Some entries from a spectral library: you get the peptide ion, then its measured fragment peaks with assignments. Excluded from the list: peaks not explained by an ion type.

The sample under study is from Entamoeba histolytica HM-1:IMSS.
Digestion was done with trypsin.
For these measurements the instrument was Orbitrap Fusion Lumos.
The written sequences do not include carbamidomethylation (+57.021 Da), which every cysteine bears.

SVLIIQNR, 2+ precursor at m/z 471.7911
159.113;999(a2) 175.119;130(y1) 187.108;567(b2) 199.181;270(internal LI-CO) 227.175;129(internal LI)
272.136;57(y2-NH3) 289.162;61(y2) 300.192;191(b3) 400.194;53(y3-NH3) 417.220;194(y3)
513.277;47(y4-NH3) 530.304;897(y4) 643.388;683(y5) 756.471;879(y6)
Probability correct: 99%

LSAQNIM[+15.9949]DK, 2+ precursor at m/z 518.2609
129.102;706(y1-H2O) 130.086;289(y1-NH3) 147.113;999(y1) 173.128;601(a2) 183.113;263(b2-H2O)
201.123;377(b2) 409.175;323(y3) 636.302;380(y5) 771.399;277(y7-CH4SO) 835.396;428(y7)
858.430;345(y8-CH4SO) 922.428;466(y8)
Probability correct: 99%

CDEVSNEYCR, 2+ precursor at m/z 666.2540
175.119;118(y1) 245.077;50(internal DE) 248.071;69(a2) 276.065;566(b2) 318.123;61(y2-NH3)
335.150;94(y2) 377.112;55(a3) 387.097;50(b3-H2O) 405.107;668(b3) 476.181;42(a4)
498.213;200(y3) 504.175;34(b4) 627.256;111(y4) 724.271;40(y5-NH3) 741.297;182(y5)
811.310;64(y6-NH3) 828.329;999(y6) 927.398;369(y7) 1038.427;69(y8-H2O) 1056.439;277(y8)
1171.467;123(y9)
Probability correct: 99%

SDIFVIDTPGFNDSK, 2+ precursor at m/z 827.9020
298.140;136(b3-H2O) 316.150;796(b3) 463.218;513(b4) 531.220;205(internal PGFND) 562.287;198(b5)
764.356;999(y7) 865.405;435(y8) 980.431;452(y9) 1093.514;639(y10) 1192.584;318(b11)
Probability correct: 99%

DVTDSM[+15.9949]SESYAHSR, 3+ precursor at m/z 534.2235
175.119;86(y1) 187.108;999(a2) 189.087;63(internal TD-CO) 215.103;159(b2) 217.082;89(internal TD)
235.075;66(internal SM[+15.9949]) 262.151;106(y2) 286.104;76(internal TDS-H2O) 304.115;53(internal TDS) 399.211;103(y3)
459.708;44(y8-H2O^2) 470.247;182(y4) 542.231;47(y9^2) 553.746;92(y10-CH4SO^2) 585.746;87(y10^2)
611.262;38(y11-CH4SO^2) 633.311;105(y5) 643.259;53(y11^2) 661.784;59(y12-CH4SO^2) 693.786;50(y12^2)
720.341;281(y6) 849.383;101(y7) 918.401;56(y8-H2O) 936.416;299(y8)
Probability correct: 99%